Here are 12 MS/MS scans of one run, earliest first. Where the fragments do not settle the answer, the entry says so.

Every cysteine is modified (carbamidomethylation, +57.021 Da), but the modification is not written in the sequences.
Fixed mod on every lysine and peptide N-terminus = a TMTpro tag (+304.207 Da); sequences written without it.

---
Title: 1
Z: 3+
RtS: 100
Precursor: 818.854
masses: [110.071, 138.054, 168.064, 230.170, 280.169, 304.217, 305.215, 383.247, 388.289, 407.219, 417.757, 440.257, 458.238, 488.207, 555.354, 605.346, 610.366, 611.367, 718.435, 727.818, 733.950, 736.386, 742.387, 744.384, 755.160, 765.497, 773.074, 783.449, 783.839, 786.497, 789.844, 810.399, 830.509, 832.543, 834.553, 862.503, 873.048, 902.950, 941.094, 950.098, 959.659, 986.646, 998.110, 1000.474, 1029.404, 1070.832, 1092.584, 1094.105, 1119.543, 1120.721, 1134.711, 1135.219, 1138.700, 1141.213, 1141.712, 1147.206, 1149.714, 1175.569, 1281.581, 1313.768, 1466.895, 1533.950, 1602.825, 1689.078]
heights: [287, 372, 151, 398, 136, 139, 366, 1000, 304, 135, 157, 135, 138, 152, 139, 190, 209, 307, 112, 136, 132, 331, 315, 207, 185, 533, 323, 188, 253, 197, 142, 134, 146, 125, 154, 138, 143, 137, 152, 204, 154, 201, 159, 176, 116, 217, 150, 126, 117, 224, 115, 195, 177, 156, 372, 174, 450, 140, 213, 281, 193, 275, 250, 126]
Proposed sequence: LHKPGKDASKR at M+1
Match probability: 90%
Modifications: only the fixed ones | Molecular formula: C85[13C]28H193N23[15N]8O27 | Calculated mass: 2452.5384 Da | Share of listed intensity explained: 28% | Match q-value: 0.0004 | Observed mass: 2453.540 Da (M+1 peak)
Fragment ions:
y2 2+: 304.217
y4: 765.497
y4 2+: 383.247
y8: 1466.895
y8 2+: 733.950
y9 2+: 950.098
b2: 555.354
b5: 1141.712
b7: 1689.078
y5-H2O: 862.503
y9-H2O 2+: 941.094
a3: 959.659
Imm-H: 110.071
tag ion: 305.215

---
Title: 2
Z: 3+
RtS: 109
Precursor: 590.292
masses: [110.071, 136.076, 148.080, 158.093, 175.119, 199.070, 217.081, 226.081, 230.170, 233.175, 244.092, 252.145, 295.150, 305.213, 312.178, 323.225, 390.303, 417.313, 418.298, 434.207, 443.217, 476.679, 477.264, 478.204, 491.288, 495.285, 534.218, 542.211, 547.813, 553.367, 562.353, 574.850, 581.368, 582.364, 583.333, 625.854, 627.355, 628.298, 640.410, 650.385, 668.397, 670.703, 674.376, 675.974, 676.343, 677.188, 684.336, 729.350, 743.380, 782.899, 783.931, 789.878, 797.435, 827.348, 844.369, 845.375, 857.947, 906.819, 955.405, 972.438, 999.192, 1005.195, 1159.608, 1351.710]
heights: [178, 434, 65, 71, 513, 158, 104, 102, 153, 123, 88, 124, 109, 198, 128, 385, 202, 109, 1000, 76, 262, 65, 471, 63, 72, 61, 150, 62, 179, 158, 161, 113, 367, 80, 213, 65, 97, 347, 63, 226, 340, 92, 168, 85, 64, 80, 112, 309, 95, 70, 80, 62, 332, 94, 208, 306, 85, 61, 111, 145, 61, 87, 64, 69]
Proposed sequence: IYSEQDTGQMHR
Match probability: 99%
Modifications: only the fixed ones | Molecular formula: C68[13C]7H118N20[15N]2O25S | Calculated mass: 1767.8535 Da | Share of listed intensity explained: 58% | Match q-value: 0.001 | Observed mass: 1767.854 Da | Cleavage: one end was not made by the enzyme
Fragment ions:
y1: 175.119
y2: 312.178
y3: 443.217
y5: 628.298
y6: 729.350
y7: 844.369
y8: 972.438
b1: 418.298
b2: 581.368
b3: 668.397
b4: 797.435
y1-NH3: 158.093
y2-NH3: 295.150
y2-NH3 2+: 148.080
y7-NH3: 827.348
y8-NH3: 955.405
y8-NH3 2+: 478.204
b3-H2O: 650.385
a1: 390.303
a2: 553.367
internal SE-H2O: 199.070
internal SE: 217.081
internal QD: 244.092
Imm-H: 110.071
Imm-Y: 136.076
tag ion: 305.213

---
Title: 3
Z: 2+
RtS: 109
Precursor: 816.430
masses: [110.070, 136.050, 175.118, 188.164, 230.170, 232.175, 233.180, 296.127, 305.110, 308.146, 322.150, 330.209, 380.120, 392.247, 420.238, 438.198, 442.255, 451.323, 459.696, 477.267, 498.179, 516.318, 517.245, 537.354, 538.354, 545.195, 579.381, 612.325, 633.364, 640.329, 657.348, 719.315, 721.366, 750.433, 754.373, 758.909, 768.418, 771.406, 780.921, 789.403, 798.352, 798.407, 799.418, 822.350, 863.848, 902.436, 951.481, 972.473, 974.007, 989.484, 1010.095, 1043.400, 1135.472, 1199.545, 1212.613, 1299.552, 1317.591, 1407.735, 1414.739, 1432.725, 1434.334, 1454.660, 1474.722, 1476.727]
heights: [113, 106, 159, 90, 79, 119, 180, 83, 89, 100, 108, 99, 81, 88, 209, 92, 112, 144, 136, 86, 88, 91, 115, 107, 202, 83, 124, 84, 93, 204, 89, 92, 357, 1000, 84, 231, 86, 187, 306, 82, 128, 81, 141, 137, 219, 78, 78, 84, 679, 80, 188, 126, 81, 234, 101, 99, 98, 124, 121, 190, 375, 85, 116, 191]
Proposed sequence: DGYNQPDSK
Match probability: 99%
Modifications: only the fixed ones | Molecular formula: C58[13C]14H112N14[15N]4O24 | Calculated mass: 1630.8448 Da | Share of listed intensity explained: 22% | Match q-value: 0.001 | Observed mass: 1630.845 Da | Cleavage: one end was not made by the enzyme
Fragment ions:
y1: 451.323
y2: 538.354
y4: 750.433
y8: 1212.613
b1: 420.238
b2: 477.267
b3: 640.329
b4: 754.373
a1: 392.247
a3: 612.325

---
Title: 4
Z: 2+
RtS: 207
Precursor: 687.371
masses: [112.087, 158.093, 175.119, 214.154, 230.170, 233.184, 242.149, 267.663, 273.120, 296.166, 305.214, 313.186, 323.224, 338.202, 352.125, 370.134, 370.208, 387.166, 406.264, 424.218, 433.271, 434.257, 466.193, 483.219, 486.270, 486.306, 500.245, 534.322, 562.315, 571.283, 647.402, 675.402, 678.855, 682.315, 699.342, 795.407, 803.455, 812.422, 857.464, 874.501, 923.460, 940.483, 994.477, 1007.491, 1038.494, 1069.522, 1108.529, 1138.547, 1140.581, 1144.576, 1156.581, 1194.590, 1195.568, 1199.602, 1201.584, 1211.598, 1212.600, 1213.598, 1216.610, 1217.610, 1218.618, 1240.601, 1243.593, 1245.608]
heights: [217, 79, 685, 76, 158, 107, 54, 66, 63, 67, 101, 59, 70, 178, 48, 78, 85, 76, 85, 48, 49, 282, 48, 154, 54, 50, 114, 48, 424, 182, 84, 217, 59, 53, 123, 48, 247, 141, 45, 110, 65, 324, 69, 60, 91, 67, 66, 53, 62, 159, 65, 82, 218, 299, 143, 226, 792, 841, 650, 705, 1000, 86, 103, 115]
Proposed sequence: EQLQALN(-nh3)DR
Match probability: 70%
Observed mass: 1372.727 Da
Fragment ions:
y1: 175.119
y3: 387.166
y4: 500.245
y5: 571.283
y6: 699.342
y7: 812.422
y8: 940.483
b1: 434.257
b2: 562.315
b3: 675.402
b4: 803.455
b5: 874.501
y1-NH3: 158.093
y2-NH3: 273.120
y3-NH3: 370.134
y4-NH3: 483.219
y6-NH3: 682.315
y7-NH3: 795.407
y8-NH3: 923.460
b5-NH3: 857.464
a1: 406.264
a2: 534.322
a3: 647.402
precursor-NH3 2+: 678.855
internal LQA: 313.186
internal QLQ: 370.208
Imm-R-NH3: 112.087
tag ion: 305.214

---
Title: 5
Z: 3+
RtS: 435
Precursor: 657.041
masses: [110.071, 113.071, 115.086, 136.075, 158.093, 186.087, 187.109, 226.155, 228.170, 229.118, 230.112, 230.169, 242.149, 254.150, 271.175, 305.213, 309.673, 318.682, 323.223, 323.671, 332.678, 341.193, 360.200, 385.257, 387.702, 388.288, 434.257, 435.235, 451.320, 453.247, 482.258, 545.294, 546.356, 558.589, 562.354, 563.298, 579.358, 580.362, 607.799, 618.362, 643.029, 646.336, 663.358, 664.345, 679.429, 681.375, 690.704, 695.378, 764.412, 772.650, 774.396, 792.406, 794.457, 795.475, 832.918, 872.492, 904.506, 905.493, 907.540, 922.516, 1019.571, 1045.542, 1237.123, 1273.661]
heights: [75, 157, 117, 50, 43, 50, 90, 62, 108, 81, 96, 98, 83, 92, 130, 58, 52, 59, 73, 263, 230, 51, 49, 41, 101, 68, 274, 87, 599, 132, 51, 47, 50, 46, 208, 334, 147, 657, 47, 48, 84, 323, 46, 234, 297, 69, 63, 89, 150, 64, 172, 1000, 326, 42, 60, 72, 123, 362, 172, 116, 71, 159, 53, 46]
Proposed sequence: EETQ(deam)LRLDVEK
Match probability: 70%
Next best: EETQLRLDVEK at M+1, probability 20%
Observed mass: 1968.101 Da
Fragment ions under the best match:
y1: 451.320
y2: 580.362
y3: 679.429
y4: 794.457
y5: 907.540
b1: 434.257
b2: 563.298
b3: 664.345
b9 2+: 695.378
y2-H2O: 562.354
b3-H2O: 646.336
b6-NH3: 1045.542
b8-NH3: 1273.661
internal LD: 229.118
tag ion: 305.213

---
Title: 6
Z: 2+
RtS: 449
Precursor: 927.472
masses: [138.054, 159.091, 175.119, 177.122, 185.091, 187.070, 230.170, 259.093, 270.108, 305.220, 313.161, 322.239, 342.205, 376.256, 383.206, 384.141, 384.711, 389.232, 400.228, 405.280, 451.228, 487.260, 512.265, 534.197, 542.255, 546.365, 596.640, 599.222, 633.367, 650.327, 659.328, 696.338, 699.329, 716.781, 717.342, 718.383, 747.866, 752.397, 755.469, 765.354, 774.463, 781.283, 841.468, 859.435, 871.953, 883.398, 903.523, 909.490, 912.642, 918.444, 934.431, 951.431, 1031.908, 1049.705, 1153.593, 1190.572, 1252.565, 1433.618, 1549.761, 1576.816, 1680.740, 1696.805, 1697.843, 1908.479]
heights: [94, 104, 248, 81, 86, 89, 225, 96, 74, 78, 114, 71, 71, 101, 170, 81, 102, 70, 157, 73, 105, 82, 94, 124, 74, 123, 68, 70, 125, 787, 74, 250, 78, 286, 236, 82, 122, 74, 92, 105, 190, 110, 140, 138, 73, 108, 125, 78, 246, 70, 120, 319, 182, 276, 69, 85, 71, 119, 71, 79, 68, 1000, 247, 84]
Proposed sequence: AAVEVEWDYSPQR
Match probability: 99%
Modifications: only the fixed ones | Molecular formula: C77[13C]7H125N19[15N]2O26 | Calculated mass: 1852.9280 Da | Share of listed intensity explained: 27% | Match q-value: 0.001 | Observed mass: 1852.929 Da | Cleavage: one end was not made by the enzyme
Fragment ions:
y1: 175.119
y3: 400.228
y4: 487.260
y5: 650.327
y6: 765.354
y7: 951.431
b1: 376.256
b3: 546.365
b5: 774.463
b6: 903.523
y3-NH3: 383.206
Imm-W: 159.091

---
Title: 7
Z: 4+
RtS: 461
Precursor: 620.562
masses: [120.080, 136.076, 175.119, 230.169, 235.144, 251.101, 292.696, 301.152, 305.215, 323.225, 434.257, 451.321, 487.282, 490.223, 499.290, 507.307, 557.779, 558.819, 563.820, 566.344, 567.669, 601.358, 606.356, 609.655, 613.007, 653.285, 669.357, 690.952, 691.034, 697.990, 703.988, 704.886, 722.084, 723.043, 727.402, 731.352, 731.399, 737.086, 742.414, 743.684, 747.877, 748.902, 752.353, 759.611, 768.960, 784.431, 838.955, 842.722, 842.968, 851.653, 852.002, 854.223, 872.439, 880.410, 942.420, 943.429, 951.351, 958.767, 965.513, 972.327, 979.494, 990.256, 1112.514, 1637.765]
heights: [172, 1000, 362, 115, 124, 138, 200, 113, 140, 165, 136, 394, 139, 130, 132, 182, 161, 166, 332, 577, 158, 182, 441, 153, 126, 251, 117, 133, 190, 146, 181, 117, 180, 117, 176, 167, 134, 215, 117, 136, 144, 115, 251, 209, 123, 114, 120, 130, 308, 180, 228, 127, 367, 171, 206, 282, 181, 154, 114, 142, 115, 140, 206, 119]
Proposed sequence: TTYSDNQSSVLVQVYEGER
Match probability: 90%
Modifications: only the fixed ones | Molecular formula: C100[13C]7H168N26[15N]2O39 | Calculated mass: 2478.2199 Da | Share of listed intensity explained: 20% | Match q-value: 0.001 | Observed mass: 2478.219 Da | Cleavage: one end was not made by the enzyme
Fragment ions:
y1: 175.119
y4: 490.223
y5: 653.285
y6: 752.353
y7: 880.410
b2: 507.307
Imm-Y: 136.076
tag ion: 305.215

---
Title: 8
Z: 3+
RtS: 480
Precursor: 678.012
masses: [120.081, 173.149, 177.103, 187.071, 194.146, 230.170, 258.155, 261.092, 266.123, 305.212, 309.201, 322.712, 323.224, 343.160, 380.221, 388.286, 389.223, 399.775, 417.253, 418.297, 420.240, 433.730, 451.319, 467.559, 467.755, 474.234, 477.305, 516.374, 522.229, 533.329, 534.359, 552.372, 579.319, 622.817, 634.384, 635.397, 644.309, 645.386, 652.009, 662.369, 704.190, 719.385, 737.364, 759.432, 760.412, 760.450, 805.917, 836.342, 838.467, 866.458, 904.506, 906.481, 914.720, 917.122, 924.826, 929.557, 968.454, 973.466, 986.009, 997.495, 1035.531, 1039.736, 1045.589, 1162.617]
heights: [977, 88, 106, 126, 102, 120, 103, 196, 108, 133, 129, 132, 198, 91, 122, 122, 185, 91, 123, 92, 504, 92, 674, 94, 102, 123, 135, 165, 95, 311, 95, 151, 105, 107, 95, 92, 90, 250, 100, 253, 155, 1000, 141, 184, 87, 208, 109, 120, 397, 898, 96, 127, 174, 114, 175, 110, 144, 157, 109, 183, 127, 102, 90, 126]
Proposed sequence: DIEGFMEENQ(-nh3)TK
Match probability: 55%
Next best: DIEGFMEEN(-nh3)QTK, probability 20%
Observed mass: 2031.014 Da
Fragment ions under the best match:
y1: 451.319
y2: 552.372
y4 2+: 389.223
y5: 906.481
y6: 1035.531
b1: 420.240
b2: 533.329
b3: 662.369
b4: 719.385
b5: 866.458
b6: 997.495
y2-H2O: 534.359
y3-H2O: 645.386
y4-H2O: 759.432
y4-NH3: 760.412
y4-H2O 2+: 380.221
a3: 634.384
internal EG: 187.071
internal ME: 261.092
Imm-F: 120.081
tag ion: 305.212

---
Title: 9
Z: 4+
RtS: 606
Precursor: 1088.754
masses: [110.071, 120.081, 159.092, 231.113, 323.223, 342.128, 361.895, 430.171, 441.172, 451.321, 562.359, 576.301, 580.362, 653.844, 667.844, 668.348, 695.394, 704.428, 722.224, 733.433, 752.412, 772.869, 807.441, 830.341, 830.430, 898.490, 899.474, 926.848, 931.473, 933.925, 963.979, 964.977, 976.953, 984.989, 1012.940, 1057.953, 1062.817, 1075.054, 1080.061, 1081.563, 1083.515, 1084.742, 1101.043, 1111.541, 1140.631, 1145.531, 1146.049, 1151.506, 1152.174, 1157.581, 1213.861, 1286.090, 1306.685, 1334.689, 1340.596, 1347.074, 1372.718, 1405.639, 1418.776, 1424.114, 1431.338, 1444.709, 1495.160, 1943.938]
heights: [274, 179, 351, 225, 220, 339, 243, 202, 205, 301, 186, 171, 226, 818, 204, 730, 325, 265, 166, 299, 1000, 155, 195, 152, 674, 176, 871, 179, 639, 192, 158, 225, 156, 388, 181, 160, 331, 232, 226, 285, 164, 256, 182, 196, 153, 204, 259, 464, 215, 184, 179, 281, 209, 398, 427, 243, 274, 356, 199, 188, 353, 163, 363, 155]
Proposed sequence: CTIAGVAYGHVPEPEDYGCSPDEWQNSQFGDEK at M+1
Match probability: 85%
Modifications: only the fixed ones | Molecular formula: C177[13C]14H278N44[15N]4O64S2 | Calculated mass: 4349.9767 Da | Share of listed intensity explained: 39% | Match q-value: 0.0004 | Observed mass: 4350.987 Da (M+1 peak)
Fragment ions:
y1: 451.321
y2: 580.362
y3: 695.394
y4: 752.412
y5: 899.474
b5: 807.441
b10: 1334.689
b10 2+: 667.844
b13 2+: 830.430
b22 2+: 1340.596
y2-H2O: 562.359
y13-NH3 2+: 933.925
y14-H2O 2+: 976.953
a10: 1306.685
internal PED: 342.128
Imm-H: 110.071
Imm-F: 120.081
Imm-W: 159.092
b10 2+ isotope: 668.348

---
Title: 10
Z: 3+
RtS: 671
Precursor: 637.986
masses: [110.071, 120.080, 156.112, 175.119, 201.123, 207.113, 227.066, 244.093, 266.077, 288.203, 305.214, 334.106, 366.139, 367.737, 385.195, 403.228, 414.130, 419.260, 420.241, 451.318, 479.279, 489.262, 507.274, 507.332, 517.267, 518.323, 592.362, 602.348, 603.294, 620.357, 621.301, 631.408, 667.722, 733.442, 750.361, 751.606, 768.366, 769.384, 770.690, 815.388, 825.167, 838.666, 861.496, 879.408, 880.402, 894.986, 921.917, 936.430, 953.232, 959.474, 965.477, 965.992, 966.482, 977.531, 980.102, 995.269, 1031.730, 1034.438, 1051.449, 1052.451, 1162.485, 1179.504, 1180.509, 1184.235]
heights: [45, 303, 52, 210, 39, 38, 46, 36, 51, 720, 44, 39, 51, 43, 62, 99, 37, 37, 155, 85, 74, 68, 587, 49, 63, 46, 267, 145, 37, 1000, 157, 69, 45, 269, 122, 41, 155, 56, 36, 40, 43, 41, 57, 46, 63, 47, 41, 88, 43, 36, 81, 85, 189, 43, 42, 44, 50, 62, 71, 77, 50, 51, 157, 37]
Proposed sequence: DSLLQDGE(-h2o)FSMDLR
Match probability: 80%
Observed mass: 1910.936 Da
Fragment ions:
y1: 175.119
y2: 288.203
y3: 403.228
y5: 621.301
y6: 768.366
y7: 879.408
y8: 936.430
y9: 1051.449
y10: 1179.504
b1: 420.241
b2: 507.274
b3: 620.357
b4: 733.442
b5: 861.496
y5-H2O: 603.294
y6-H2O: 750.361
y9-NH3: 1034.438
y10-NH3: 1162.485
b2-H2O: 489.262
b3-H2O: 602.348
a2: 479.279
a3: 592.362
internal SL: 201.123
internal QD: 244.093
internal SMD: 334.106
Imm-F: 120.080
tag ion: 305.214
y9 isotope: 1052.451

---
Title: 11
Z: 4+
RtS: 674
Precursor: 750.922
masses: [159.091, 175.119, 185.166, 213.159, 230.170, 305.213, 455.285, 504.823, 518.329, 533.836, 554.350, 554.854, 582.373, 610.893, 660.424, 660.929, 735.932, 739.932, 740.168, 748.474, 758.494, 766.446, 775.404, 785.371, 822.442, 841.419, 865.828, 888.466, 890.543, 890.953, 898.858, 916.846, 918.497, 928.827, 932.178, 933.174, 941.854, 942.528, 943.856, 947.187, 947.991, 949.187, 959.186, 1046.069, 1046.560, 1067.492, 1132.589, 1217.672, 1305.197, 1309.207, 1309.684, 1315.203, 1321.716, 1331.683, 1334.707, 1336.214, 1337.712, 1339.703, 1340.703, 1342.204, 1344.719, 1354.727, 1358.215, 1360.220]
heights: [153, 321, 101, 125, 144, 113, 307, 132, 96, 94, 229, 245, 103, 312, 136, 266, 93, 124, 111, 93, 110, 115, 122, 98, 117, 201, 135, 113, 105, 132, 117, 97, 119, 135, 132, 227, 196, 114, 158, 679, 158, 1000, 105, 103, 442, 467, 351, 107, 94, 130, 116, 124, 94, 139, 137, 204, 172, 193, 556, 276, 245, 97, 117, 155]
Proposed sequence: KGDVVIVLTGWRPGSGFTNTMR at M+1
Match probability: 35%
Observed mass: 2999.659 Da (M+1 peak)
Fragment ions:
y1: 175.119
y10: 1067.492
y19 2+: 1046.069
b3 2+: 455.285
b4 2+: 504.823
b5 2+: 554.350
b6 2+: 610.893
b7 2+: 660.424
b20 3+: 898.858
b21 3+: 942.528
b9-H2O 2+: 758.494
Imm-W: 159.091
tag ion: 305.213
b5 2+ isotope: 554.854
b7 2+ isotope: 660.929

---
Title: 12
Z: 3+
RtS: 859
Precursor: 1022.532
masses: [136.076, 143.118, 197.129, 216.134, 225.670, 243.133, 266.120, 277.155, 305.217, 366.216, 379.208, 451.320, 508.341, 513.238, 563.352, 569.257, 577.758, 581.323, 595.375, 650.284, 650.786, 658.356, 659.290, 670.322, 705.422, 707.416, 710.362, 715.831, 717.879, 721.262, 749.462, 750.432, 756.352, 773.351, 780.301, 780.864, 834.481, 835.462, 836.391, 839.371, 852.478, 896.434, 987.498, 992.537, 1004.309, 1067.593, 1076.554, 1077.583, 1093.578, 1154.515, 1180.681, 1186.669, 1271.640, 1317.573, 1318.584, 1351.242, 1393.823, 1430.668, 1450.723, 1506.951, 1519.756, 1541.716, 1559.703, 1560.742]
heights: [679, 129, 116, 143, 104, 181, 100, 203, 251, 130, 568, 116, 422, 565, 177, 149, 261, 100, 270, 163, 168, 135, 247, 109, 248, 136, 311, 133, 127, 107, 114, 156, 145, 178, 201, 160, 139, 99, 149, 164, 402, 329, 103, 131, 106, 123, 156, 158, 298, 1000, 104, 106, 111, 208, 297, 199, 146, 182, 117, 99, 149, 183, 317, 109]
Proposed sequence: EFEGEEEYLEILGITREQ(deam)SGK
Match probability: 80%
Next best: EFEGEEEYLEILGITREQSGK at M+1, probability 10%
Observed mass: 3064.574 Da
Fragment ions under the best match:
y1: 451.320
y2: 508.341
y3: 595.375
b2: 581.323
b3: 710.362
b5: 896.434
b7: 1154.515
b8: 1317.573
b9: 1430.668
b10: 1559.703
y5-H2O: 835.462
y6-NH3: 992.537
y7-NH3: 1093.578
b10-H2O: 1541.716
Imm-Y: 136.076
tag ion: 305.217
b8 isotope: 1318.584

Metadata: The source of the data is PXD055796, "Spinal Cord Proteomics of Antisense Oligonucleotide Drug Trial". This sample is of Homo sapiens origin. Experimental condition: run type: fraction series; material: spinal cord tissue; extract: high-pH reversed-phase peptide fraction; fraction: 55. enzyme=trypsin. Spectra from Orbitrap Astral, fragmentation method HCD.